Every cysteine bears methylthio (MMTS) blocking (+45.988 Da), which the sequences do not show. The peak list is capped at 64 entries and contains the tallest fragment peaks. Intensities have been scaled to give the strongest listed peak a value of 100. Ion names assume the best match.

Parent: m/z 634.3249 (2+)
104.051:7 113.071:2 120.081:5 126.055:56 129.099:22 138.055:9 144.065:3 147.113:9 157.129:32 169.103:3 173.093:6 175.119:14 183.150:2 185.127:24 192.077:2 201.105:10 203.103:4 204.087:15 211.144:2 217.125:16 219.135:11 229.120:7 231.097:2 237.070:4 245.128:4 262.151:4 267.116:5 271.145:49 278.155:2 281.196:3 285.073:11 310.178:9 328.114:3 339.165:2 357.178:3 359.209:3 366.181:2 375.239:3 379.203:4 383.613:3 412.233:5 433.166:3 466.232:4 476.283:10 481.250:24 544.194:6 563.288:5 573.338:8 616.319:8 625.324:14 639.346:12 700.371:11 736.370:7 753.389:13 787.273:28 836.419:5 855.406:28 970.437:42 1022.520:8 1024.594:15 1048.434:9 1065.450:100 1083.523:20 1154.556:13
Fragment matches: 147.113 y_1+, 185.127 b_2+, 310.178 y_2+, 625.324 y_5+, 855.406 y_7+, 970.437 y_8+, 1083.523 y_9+, 1154.556 y_10+
Call: LAIDTESEVYK (99%)
Modified residues: none; Error: +0.7 ppm; Matched intensity: 21%; Precursor neutral mass: 1266.635 Da; Order taken from the database: T5-E6, S7-V9

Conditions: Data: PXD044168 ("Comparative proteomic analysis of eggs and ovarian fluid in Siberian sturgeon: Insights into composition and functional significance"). In terms of species, the sample is from Acipenser baerii. Enzymatic digestion was performed using trypsin. The peptides were measured on Orbitrap Exploris 480.